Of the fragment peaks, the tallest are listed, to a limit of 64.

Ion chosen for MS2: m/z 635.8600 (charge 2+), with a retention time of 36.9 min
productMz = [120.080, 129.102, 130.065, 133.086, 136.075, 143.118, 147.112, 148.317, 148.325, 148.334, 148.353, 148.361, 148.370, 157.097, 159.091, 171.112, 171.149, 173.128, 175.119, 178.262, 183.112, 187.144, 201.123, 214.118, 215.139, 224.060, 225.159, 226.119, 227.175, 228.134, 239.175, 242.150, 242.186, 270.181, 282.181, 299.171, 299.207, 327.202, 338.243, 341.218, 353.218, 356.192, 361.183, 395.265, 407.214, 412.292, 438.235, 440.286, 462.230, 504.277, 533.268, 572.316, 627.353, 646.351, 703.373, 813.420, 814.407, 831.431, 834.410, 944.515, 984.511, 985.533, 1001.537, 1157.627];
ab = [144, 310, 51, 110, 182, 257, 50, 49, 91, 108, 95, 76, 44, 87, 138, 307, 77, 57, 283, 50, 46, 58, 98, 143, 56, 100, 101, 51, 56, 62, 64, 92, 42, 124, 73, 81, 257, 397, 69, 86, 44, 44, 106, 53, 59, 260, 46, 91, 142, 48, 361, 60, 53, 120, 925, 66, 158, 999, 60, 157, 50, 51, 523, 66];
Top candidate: LGVGIQGLATGER
Est. probability: 0.99
Modified residues: none | Theoretical neutral mass: 1269.7041 Da | Error: +1.1 ppm | Explained intensity: 71% | Bond coverage: 11 of 12 | Observed mass: 1269.705 Da | Residues whose order the peaks leave open: G11-E12
Fragment assignments: 175.12 is y1, 361.18 is y3, 462.23 is y4, 533.27 is y5, 646.35 is y6, 703.37 is y7, 831.43 is y8, 944.52 is y9, 1001.54 is y10, 1157.63 is y12, 171.11 is b2, 270.18 is b3, 327.20 is b4, 440.29 is b5, 813.42 is y8-H2O, 814.41 is y8-NH3, 407.21 is y8-H2O(2+), 984.51 is y10-NH3, 143.12 is a2, 242.19 is a3, 299.21 is a4, 412.29 is a5, 129.10 is int GV-CO, 157.10 is int GV, 214.12 is int GVG, 242.15 is int IQ, 299.17 is int GIQ, 356.19 is int GIQG

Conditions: The sample was digested using trypsin. Instrument: Orbitrap Fusion Lumos; fragmentation: HCD.